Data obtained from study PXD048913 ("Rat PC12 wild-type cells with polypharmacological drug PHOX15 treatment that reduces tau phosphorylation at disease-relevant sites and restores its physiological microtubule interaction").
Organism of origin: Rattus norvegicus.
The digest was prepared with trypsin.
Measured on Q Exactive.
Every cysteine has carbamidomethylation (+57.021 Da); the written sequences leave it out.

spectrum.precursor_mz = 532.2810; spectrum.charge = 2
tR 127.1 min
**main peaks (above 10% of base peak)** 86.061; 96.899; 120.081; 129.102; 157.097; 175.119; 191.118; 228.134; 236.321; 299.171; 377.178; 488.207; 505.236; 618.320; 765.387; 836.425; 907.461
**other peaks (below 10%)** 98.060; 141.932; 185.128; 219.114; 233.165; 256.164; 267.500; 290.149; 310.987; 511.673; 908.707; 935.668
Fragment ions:
120.08: imm F
129.10: a1
157.10: b1
175.12: y1
191.12: int AF-CO
219.11: int AF
228.13: b2
290.15: y2
299.17: b3
377.18: y3
488.21: y4-NH3
505.24: y4
618.32: y5
765.39: y6
836.43: y7
907.46: y8
Candidates:
#1 (+43.01)-IAAFLQSDR - highly likely
PTMs: carbamylation on the N-terminus
Chemical formula: C46H74N14O15
Calculated mass: 1062.5458 Da
Precursor error: +1.5 ppm
Matched intensity: 89%
Backbone bonds with an ion: 8 of 8
Precursor neutral mass: 1062.547 Da
Order not fixed by the main ion series: none